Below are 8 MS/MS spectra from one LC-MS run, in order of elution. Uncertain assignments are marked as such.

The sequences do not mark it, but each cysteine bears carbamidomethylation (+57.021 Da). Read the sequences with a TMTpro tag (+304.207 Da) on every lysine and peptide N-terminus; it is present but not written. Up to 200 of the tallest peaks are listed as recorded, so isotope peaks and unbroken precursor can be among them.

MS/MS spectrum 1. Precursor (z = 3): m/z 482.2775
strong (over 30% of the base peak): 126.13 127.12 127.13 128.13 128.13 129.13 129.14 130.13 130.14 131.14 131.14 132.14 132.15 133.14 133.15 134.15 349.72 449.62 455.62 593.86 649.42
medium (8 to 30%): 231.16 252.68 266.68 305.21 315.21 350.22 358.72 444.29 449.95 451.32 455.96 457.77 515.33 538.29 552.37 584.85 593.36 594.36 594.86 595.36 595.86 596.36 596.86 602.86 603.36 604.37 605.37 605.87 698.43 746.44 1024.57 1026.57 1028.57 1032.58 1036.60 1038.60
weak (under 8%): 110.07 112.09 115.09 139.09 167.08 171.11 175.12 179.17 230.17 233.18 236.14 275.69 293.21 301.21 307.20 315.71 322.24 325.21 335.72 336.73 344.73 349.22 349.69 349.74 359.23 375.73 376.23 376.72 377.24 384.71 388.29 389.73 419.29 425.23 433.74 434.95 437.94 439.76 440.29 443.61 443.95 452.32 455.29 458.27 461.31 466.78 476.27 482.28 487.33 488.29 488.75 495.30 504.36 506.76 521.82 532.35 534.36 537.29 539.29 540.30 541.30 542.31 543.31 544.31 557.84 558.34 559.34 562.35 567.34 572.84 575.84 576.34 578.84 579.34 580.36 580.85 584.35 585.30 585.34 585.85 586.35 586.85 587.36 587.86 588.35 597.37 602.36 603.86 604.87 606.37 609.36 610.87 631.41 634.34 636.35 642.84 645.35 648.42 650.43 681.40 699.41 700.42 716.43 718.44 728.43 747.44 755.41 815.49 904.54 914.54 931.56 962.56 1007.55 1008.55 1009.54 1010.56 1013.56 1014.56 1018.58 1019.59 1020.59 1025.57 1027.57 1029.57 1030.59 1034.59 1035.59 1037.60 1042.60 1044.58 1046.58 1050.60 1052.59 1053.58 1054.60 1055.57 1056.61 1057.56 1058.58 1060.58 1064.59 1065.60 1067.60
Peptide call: RAPS[Phospho]PTK, probability 99%
Observed mass: 1443.811 Da; Termini: one end was not made by the enzyme
Matched peaks: R-NH3 immonium = 112.09, reporter ion = 126.13, reporter ion = 127.12, reporter ion = 127.13, reporter ion = 128.13, reporter ion = 128.13, reporter ion = 129.13, reporter ion = 129.14, reporter ion = 130.13, reporter ion = 130.14, reporter ion = 131.14, reporter ion = 131.14, reporter ion = 132.14, reporter ion = 132.15, reporter ion = 133.14, reporter ion = 133.15, reporter ion = 134.15, b1++ = 231.16, b2++ = 266.68, intact tag = 305.21, b3++ = 315.21, b3++ isotope = 315.71, y3++ = 325.21, b4-H3PO4++ = 349.72, b4-H3PO4++ isotope = 350.22, prec-H3PO4+++ = 449.62, prec-H3PO4+++ isotope = 449.95, y1 = 451.32, y1 isotope = 452.32, b1 = 461.31, prec-H2O+++ = 476.27, prec+++ = 482.28, b6-H2O++ = 488.75, a2 = 504.36, b2-NH3 = 515.33, b2 = 532.35, y2-H2O = 534.36, y2 = 552.37, y3-H2O = 631.41, y3 = 649.42, y3 isotope = 650.43, b4-H3PO4 = 698.43, y4-H3PO4 = 718.44, y5-H3PO4 = 815.49

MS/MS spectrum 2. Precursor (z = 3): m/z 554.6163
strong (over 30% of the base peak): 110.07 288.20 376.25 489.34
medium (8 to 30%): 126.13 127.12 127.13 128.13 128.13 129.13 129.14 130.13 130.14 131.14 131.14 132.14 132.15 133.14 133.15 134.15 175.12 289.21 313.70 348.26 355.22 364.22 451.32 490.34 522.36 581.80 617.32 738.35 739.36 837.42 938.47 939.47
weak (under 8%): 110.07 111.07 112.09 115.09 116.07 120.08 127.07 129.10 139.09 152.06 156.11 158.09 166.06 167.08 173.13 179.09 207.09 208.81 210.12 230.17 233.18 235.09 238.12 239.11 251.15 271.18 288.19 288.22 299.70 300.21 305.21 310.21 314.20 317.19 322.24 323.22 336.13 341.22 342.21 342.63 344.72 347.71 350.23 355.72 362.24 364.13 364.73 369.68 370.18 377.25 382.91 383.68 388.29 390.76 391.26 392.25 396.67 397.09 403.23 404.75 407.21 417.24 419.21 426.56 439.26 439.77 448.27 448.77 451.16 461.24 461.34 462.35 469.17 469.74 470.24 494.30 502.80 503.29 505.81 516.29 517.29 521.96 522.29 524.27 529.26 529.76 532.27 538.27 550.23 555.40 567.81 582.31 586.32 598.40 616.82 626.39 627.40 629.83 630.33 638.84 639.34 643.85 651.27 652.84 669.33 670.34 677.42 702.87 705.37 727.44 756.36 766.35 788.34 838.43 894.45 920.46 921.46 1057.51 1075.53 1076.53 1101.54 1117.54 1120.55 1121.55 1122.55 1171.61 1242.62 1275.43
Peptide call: ALHTVS[Phospho]HEDIR, probability 99%
Observed mass: 1660.827 Da; Termini: one end was not made by the enzyme
Matched peaks: H immonium = 110.07, H immonium isotope = 111.07, R-NH3 immonium = 112.09, reporter ion = 126.13, reporter ion = 127.12, reporter ion = 127.13, reporter ion = 128.13, reporter ion = 128.13, reporter ion = 129.13, reporter ion = 129.14, reporter ion = 130.13, reporter ion = 130.14, reporter ion = 131.14, reporter ion = 131.14, reporter ion = 132.14, reporter ion = 132.15, reporter ion = 133.14, reporter ion = 133.15, reporter ion = 134.15, y1-NH3 = 158.09, y1 = 175.12, HT internal = 239.11, LH internal = 251.15, y2-NH3 = 271.18, y2 = 288.20, y2 isotope = 289.21, intact tag = 305.21, b3++ = 313.70, b3++ isotope = 314.20, a1 = 348.26, b4-H2O++ = 355.22, b4-H2O++ isotope = 355.72, b4++ = 364.22, b4++ isotope = 364.73, y6-H3PO4++ = 369.68, y6-H3PO4++ isotope = 370.18, b1 = 376.25, b1 isotope = 377.25, y3 = 403.23, b5-H2O++ = 404.75, y7-H3PO4++ = 419.21, b6-H3PO4++ = 448.27, b6-H3PO4++ isotope = 448.77, a2 = 461.34, y8-H3PO4++ = 469.74, y8-H3PO4++ isotope = 470.24, b2 = 489.34, b2 isotope = 490.34, prec-H3PO4+++ = 521.96, prec-H3PO4+++ isotope = 522.29, y4 = 532.27, y9-H3PO4++ = 538.27, a3 = 598.40, b3 = 626.39, b3 isotope = 627.40, b9-H3PO4++ = 638.84, b9-H3PO4++ isotope = 639.34, y5 = 669.33, y5 isotope = 670.34, b4 = 727.44, y6-H3PO4 = 738.35, y6-H3PO4 isotope = 739.36, y7-H3PO4 = 837.42, y7-H3PO4 isotope = 838.43, y8-H3PO4 = 938.47, y8-H3PO4 isotope = 939.47, y9-H3PO4 = 1075.53, y9-H3PO4 isotope = 1076.53

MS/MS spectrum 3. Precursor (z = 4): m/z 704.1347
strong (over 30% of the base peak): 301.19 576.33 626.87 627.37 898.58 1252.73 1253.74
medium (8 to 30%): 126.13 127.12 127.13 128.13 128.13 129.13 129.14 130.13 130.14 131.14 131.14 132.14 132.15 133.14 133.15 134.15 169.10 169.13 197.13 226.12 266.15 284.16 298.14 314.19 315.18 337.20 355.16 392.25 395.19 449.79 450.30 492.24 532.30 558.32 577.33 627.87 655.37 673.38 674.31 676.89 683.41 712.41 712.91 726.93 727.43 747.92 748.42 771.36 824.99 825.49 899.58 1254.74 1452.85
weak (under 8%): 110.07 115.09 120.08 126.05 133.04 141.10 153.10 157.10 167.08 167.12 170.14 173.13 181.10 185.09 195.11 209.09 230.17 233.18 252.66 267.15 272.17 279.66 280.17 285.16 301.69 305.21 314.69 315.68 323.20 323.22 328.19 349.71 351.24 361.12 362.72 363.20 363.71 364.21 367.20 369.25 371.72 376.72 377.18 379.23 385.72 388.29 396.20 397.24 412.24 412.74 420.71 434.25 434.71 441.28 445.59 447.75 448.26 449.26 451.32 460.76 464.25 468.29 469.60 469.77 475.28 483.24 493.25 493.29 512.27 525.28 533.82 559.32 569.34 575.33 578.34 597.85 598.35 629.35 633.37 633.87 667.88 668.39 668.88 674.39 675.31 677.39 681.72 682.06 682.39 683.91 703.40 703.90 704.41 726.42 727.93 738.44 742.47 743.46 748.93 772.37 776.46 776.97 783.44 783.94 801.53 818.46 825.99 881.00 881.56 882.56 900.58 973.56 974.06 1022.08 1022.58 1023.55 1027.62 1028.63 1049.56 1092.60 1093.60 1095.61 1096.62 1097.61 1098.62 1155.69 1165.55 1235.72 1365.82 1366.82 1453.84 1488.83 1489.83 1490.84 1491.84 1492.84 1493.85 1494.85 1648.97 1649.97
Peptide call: no peptide assigned
Observed mass: 2812.510 Da

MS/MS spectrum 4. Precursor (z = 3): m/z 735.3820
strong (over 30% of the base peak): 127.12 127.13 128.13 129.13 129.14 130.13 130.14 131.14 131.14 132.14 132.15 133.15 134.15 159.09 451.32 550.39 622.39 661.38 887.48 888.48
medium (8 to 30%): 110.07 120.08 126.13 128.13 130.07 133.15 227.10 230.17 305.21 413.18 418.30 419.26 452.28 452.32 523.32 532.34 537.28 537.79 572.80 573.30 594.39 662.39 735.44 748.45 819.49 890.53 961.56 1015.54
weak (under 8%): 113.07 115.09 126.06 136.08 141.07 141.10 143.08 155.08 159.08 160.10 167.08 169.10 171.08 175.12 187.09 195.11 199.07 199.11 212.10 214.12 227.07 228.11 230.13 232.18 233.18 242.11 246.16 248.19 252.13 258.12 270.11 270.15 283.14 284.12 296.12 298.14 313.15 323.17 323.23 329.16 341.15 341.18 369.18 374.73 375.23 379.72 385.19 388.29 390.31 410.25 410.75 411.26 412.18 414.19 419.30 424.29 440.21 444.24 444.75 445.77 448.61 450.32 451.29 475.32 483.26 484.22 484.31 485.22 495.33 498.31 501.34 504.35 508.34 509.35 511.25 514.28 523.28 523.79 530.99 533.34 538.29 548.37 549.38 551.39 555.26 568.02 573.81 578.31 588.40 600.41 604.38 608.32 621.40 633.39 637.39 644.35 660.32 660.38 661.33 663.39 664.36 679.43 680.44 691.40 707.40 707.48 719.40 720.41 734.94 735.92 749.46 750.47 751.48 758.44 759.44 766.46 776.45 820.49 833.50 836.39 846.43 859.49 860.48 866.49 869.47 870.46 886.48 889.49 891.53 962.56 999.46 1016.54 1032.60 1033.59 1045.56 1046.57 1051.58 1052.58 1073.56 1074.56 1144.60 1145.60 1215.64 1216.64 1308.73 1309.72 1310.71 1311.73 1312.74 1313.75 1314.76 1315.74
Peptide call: NLEPEWAAAAS[Phospho]EVK isolated at M+1, probability 99%
Observed mass: 2203.124 Da (M+1 peak)
Matched peaks: AA-CO internal = 115.09, reporter ion = 126.13, reporter ion = 127.12, reporter ion = 127.13, reporter ion = 128.13, reporter ion = 128.13, reporter ion = 129.13, reporter ion = 129.14, reporter ion = 130.13, reporter ion = 130.14, reporter ion = 131.14, reporter ion = 131.14, reporter ion = 132.14, reporter ion = 132.15, reporter ion = 133.15, reporter ion = 133.15, reporter ion = 134.15, AA internal = 143.08, W immonium = 159.09, W immonium isotope = 160.10, EP-CO internal = 199.11, AAA internal = 214.12, EP internal = 227.10, EP internal isotope = 228.11, WA-CO internal = 230.13, WA internal = 258.12, intact tag = 305.21, WAA internal = 329.16, y4-H3PO4++ = 374.73, y4-H3PO4++ isotope = 375.23, y5-H3PO4++ = 410.25, y5-H3PO4++ isotope = 410.75, PEW internal = 413.18, PEW internal isotope = 414.19, b1 = 419.26, y6-H3PO4++ = 445.77, y1 = 451.32, y1 isotope = 452.32, PEWA internal = 484.22, PEWA internal isotope = 485.22, a2 = 504.35, b2 = 532.34, b2 isotope = 533.34, y2 = 550.39, y2 isotope = 551.39, PEWAA internal = 555.26, a3 = 633.39, b3-NH3 = 644.35, b3 = 661.38, b3 isotope = 662.39, b3 2nd isotope = 663.39, y3 = 679.43, y3 isotope = 680.44, y4-H3PO4 = 748.45, y4-H3PO4 isotope = 749.46, b4 = 758.44, b4 isotope = 759.44, y5-H3PO4 = 819.49, y5-H3PO4 isotope = 820.49, y12++ = 836.39, y4 = 846.43, a5 = 859.49, a5 isotope = 860.48, b5-H2O = 869.47, b5 = 887.48, b5 isotope = 888.48, b5 2nd isotope = 889.49, y6-H3PO4 = 890.53, y6-H3PO4 isotope = 891.53, y7-H3PO4 = 961.56, y8-H3PO4 = 1032.60, a6 = 1045.56, a6 isotope = 1046.57, b6 = 1073.56, b6 isotope = 1074.56, b7 = 1144.60, b7 isotope = 1145.60, b8 = 1215.64, b8 isotope = 1216.64

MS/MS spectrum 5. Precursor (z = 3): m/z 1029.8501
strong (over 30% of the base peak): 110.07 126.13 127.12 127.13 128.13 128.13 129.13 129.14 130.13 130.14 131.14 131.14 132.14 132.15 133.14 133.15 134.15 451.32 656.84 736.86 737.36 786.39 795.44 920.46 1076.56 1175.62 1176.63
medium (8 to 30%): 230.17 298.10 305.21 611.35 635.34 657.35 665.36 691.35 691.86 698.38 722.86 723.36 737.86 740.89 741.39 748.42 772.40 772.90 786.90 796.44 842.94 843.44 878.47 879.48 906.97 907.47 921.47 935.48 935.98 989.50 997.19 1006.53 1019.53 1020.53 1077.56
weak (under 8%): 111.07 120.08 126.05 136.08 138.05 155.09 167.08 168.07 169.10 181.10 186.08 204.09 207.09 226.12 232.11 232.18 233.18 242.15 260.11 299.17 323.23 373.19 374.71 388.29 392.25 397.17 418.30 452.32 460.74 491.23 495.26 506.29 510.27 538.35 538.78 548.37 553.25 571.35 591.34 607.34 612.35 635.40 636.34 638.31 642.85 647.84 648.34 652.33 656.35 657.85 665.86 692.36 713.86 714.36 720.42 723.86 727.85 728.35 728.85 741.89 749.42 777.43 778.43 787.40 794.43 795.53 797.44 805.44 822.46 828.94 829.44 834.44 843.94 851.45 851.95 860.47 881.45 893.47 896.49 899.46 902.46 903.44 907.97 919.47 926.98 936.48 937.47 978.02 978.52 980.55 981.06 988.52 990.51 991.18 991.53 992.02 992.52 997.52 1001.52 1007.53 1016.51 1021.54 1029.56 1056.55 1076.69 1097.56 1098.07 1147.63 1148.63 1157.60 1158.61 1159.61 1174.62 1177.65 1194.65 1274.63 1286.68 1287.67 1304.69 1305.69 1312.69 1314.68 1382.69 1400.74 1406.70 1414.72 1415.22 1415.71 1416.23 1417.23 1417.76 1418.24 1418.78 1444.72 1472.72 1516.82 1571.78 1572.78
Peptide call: SNELGDVGVHCVLQGLQT[Phospho]PSCK isolated at M+1, probability 99%
Observed mass: 3086.528 Da (M+1 peak)
Matched peaks: H immonium = 110.07, H immonium isotope = 111.07, reporter ion = 126.13, reporter ion = 127.12, reporter ion = 127.13, reporter ion = 128.13, reporter ion = 128.13, reporter ion = 129.13, reporter ion = 129.14, reporter ion = 130.13, reporter ion = 130.14, reporter ion = 131.14, reporter ion = 131.14, reporter ion = 132.14, reporter ion = 132.15, reporter ion = 133.14, reporter ion = 133.15, reporter ion = 134.15, CV-CO internal = 232.11, LQ internal = 242.15, CV internal = 260.11, HC internal = 298.10, LQG internal = 299.17, intact tag = 305.21, CVL internal = 373.19, b1 = 392.25, VHC internal = 397.17, y1 = 451.32, y1 isotope = 452.32, b2 = 506.29, a3 = 607.34, y2 = 611.35, y2 isotope = 612.35, b3 = 635.34, b3 isotope = 636.34, b10-H2O++ = 647.84, b10-H2O++ isotope = 648.34, b10++ = 656.84, b10++ isotope = 657.35, b10++ 2nd isotope = 657.85, y3 = 698.38, a4 = 720.42, b11-H2O++ = 727.85, b11-NH3++ = 728.35, b11-NH3++ isotope = 728.85, b11++ = 736.86, b11++ isotope = 737.36, b11++ 2nd isotope = 737.86, b4 = 748.42, b4 isotope = 749.42, y4-H2O = 777.43, y4-H2O isotope = 778.43, b12++ = 786.39, b12++ isotope = 786.90, b12++ 2nd isotope = 787.40, y4 = 795.44, y4 isotope = 796.44, y4 2nd isotope = 797.44, b5 = 805.44, b13++ = 842.94, b13++ isotope = 843.44, b13++ 2nd isotope = 843.94, y5-H3PO4 = 878.47, y5-H3PO4 isotope = 879.48, b6-H2O = 902.46, b6-NH3 = 903.44, b14++ = 906.97, b14++ isotope = 907.47, b14++ 2nd isotope = 907.97, b6 = 920.46, b6 isotope = 921.47, b15++ = 935.48, b15++ isotope = 935.98, b15++ 2nd isotope = 936.48, b7-H2O = 1001.52, y6-H3PO4 = 1006.53, y6-H3PO4 isotope = 1007.53, b7 = 1019.53, b7 isotope = 1020.53, b8 = 1076.56, b8 isotope = 1077.56, b18-H3PO4++ = 1097.56, b18-H3PO4++ isotope = 1098.07, a9 = 1147.63, a9 isotope = 1148.63, b9 = 1175.62, b9 isotope = 1176.63, y9-H3PO4 = 1304.69, y9-H3PO4 isotope = 1305.69, b10 = 1312.69, a11 = 1444.72, b11 = 1472.72, b12 = 1571.78, b12 isotope = 1572.78

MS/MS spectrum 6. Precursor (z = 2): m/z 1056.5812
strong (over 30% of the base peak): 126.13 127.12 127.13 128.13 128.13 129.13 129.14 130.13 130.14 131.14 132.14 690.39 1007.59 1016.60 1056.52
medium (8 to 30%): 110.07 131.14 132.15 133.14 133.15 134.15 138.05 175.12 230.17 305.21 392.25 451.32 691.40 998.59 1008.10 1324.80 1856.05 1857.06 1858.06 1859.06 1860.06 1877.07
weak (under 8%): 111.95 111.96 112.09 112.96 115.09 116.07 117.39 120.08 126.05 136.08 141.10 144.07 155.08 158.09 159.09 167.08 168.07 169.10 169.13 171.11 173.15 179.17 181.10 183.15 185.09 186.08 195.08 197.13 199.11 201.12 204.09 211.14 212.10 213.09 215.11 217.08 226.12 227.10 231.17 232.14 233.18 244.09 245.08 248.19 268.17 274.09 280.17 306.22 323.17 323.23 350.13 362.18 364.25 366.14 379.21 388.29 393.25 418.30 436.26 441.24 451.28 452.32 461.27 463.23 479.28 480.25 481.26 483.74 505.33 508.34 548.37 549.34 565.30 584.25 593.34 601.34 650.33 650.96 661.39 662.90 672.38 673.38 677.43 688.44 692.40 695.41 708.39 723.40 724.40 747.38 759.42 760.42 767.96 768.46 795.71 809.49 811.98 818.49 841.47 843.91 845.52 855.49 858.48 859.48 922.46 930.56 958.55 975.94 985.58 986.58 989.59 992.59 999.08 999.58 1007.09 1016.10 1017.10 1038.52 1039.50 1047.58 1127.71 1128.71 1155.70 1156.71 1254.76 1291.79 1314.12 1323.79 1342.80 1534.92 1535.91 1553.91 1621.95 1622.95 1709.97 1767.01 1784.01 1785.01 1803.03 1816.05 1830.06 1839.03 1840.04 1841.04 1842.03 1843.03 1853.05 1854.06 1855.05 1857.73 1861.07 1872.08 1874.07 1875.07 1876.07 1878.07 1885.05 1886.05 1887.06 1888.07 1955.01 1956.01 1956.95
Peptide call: SSPFKVS[Phospho]PLTFGR isolated at M+1, probability 99%
Observed mass: 2111.148 Da (M+1 peak)
Matched peaks: R-NH3 immonium = 112.09, F immonium = 120.08, reporter ion = 126.13, reporter ion = 127.12, reporter ion = 127.13, reporter ion = 128.13, reporter ion = 128.13, reporter ion = 129.13, reporter ion = 129.14, reporter ion = 130.13, reporter ion = 130.14, reporter ion = 131.14, reporter ion = 131.14, reporter ion = 132.14, reporter ion = 132.15, reporter ion = 133.14, reporter ion = 133.15, reporter ion = 134.15, y1-NH3 = 158.09, y1 = 175.12, y2-NH3 = 215.11, y2 = 232.14, intact tag = 305.21, intact tag isotope = 306.22, y3-NH3 = 362.18, a1 = 364.25, y3 = 379.21, b1 = 392.25, b1 isotope = 393.25, a2 = 451.28, b2-H2O = 461.27, y4-NH3 = 463.23, b2 = 479.28, y4 = 480.25, y4 isotope = 481.26, y5 = 593.34, y6-H2O = 672.38, y6-H2O isotope = 673.38, PFK internal = 677.43, y6 = 690.39, y6 isotope = 691.40, y6 2nd isotope = 692.40, a4 = 695.41, b4 = 723.40, b4 isotope = 724.40, y7-H3PO4 = 759.42, y7-H3PO4 isotope = 760.42, y11-H3PO4++ = 767.96, y11-H3PO4++ isotope = 768.46, y8-H3PO4 = 858.48, y8-H3PO4 isotope = 859.48, prec-H3PO4++ = 1007.09, prec-H3PO4++ isotope = 1007.59, prec-H3PO4++ 2nd isotope = 1008.10, prec-NH3++ = 1047.58, a5 = 1127.71, a5 isotope = 1128.71, b5 = 1155.70, b5 isotope = 1156.71, b6 = 1254.76, b7-H3PO4 = 1323.79, b7-H3PO4 isotope = 1324.80, y12-H3PO4 = 1621.95, y12-H3PO4 isotope = 1622.95

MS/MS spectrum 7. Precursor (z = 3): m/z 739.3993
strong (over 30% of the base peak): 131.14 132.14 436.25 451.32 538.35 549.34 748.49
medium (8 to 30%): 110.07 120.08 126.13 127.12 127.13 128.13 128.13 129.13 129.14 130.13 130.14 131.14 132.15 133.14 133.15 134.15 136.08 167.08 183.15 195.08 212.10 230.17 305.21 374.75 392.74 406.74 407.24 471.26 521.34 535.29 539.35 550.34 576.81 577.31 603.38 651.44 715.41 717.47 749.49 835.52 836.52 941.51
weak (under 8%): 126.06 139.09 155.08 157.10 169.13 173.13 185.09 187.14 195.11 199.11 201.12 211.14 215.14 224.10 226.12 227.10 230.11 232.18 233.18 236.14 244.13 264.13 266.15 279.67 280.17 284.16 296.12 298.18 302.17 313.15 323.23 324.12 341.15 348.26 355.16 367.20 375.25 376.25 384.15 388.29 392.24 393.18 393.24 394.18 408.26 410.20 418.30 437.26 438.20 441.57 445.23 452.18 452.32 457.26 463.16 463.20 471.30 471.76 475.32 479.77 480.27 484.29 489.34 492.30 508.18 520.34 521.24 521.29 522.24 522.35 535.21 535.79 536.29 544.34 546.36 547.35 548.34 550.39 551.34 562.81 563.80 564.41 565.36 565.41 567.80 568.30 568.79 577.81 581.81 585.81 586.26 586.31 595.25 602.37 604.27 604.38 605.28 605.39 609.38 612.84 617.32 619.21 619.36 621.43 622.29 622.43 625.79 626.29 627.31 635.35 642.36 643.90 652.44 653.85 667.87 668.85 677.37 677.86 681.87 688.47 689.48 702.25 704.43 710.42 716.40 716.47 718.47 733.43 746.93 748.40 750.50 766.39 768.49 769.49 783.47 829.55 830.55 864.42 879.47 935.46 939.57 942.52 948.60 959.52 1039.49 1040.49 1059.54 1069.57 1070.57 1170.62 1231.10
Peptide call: MLPS[Phospho]PEQTLSPLSK, probability 99%
Observed mass: 2215.176 Da; Termini: one end was not made by the enzyme
Matched peaks: reporter ion = 126.13, reporter ion = 127.12, reporter ion = 127.13, reporter ion = 128.13, reporter ion = 128.13, reporter ion = 129.13, reporter ion = 129.14, reporter ion = 130.13, reporter ion = 130.14, reporter ion = 131.14, reporter ion = 131.14, reporter ion = 132.14, reporter ion = 132.15, reporter ion = 133.14, reporter ion = 133.15, reporter ion = 134.15, SP-CO internal = 157.10, SP-H2O internal = 167.08, LS-CO internal = 173.13, LP-CO internal = 183.15, SP internal = 185.09, TL-CO internal = 187.14, PE-CO internal = 199.11, LS internal = 201.12, LP internal = 211.14, QT-H2O internal = 212.10, TL internal = 215.14, PE internal = 227.10, QT internal = 230.11, LSP-H2O internal = 280.17, TLS-H2O internal = 284.16, LSP internal = 298.18, TLS internal = 302.17, intact tag = 305.21, PEQ internal = 355.16, y4++ = 374.75, y4++ isotope = 375.25, a1 = 408.26, b1 = 436.25, b1 isotope = 437.26, y1 = 451.32, y1 isotope = 452.32, y2-H2O = 520.34, a2 = 521.34, a2 isotope = 522.35, y2 = 538.35, y2 isotope = 539.35, b2 = 549.34, b2 isotope = 550.34, b2 2nd isotope = 551.34, PS[Phospho]PEQ internal = 619.21, y3 = 651.44, y3 isotope = 652.44, b4-H3PO4 = 715.41, y4 = 748.49, y4 isotope = 749.49, y4 2nd isotope = 750.50, y5 = 835.52, y5 isotope = 836.52, b6-H3PO4 = 941.51, b6-H3PO4 isotope = 942.52, y6 = 948.60, b6 = 1039.49, b6 isotope = 1040.49, b7-H3PO4 = 1069.57, b8-H3PO4 = 1170.62

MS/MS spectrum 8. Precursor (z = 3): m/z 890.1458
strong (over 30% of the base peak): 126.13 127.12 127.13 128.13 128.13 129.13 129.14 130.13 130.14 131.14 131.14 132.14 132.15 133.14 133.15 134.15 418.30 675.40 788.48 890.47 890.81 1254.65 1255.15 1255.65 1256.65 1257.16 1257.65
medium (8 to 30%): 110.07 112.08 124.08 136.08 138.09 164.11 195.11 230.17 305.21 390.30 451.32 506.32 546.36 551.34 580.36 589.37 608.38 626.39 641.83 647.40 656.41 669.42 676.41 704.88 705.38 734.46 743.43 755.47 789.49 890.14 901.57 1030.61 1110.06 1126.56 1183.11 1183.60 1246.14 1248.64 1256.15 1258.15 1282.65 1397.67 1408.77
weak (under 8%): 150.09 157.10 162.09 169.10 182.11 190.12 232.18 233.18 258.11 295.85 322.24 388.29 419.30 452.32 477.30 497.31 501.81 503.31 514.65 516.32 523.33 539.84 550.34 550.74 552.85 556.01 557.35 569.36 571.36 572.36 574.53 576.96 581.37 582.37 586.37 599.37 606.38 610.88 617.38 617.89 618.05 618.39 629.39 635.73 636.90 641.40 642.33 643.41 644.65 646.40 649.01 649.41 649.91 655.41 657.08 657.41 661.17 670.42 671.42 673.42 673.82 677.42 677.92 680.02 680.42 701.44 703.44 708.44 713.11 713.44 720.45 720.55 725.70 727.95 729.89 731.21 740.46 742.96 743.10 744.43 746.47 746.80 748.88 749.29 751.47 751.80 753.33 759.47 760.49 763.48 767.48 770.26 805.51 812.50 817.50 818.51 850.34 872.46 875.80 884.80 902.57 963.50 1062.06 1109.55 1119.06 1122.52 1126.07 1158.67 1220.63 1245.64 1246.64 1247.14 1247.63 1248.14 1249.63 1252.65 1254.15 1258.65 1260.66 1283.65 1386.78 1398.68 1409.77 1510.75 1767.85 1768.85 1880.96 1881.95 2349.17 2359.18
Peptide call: IQEIIEQLDVTTSEYEK, carrying a sodium ion in place of a proton (+21.982 Da) at an undetermined site, probability 90%
Observed mass: 2667.416 Da
Matched peaks: reporter ion = 126.13, reporter ion = 127.12, reporter ion = 127.13, reporter ion = 128.13, reporter ion = 128.13, reporter ion = 129.13, reporter ion = 129.14, reporter ion = 130.13, reporter ion = 130.14, reporter ion = 131.14, reporter ion = 131.14, reporter ion = 132.14, reporter ion = 132.15, reporter ion = 133.14, reporter ion = 133.15, reporter ion = 134.15, Y immonium = 136.08, intact tag = 305.21, a1 = 390.30, b1 = 418.30, b1 isotope = 419.30, y1 = 451.32, y1 isotope = 452.32, b2 = 546.36, y2 = 580.36, y2 isotope = 581.37, y8++ = 641.83, y8++ isotope = 642.33, a3 = 647.40, b3 = 675.40, y3 = 743.43, y3 isotope = 744.43, a4 = 760.49, b4 = 788.48, b4 isotope = 789.49, prec+++ = 890.14, prec+++ isotope = 890.47, prec+++ 2nd isotope = 890.81, b5 = 901.57, b5 isotope = 902.57, b6 = 1030.61, y16++ = 1126.07, b7 = 1158.67, y8 = 1282.65, y8 isotope = 1283.65, b9 = 1386.78, y9 = 1397.67, y9 isotope = 1398.68, y10 = 1510.75, y12 = 1767.85, y12 isotope = 1768.85

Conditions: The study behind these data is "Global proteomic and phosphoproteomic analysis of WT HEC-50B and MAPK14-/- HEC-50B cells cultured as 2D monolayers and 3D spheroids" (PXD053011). The sample comes from Homo sapiens. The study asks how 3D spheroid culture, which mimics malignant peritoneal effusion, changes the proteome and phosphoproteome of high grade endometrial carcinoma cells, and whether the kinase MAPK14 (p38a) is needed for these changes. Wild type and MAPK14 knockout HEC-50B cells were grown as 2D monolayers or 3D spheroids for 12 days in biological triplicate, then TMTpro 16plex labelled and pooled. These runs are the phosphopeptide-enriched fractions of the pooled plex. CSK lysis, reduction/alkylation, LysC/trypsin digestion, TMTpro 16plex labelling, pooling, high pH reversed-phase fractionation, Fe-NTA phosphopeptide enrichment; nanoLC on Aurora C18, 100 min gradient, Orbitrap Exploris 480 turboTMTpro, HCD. Recorded for this sample: strain: HEC-50B; material: cells; time: 12 days culture; extract: phosphopeptides (Fe-NTA enrichment); mixed conditions: wild type and MAPK14 knockout, 2D monolayer and 3D spheroid; fraction: 2. Digest: trypsin. These are HCD spectra acquired on Orbitrap Exploris 480.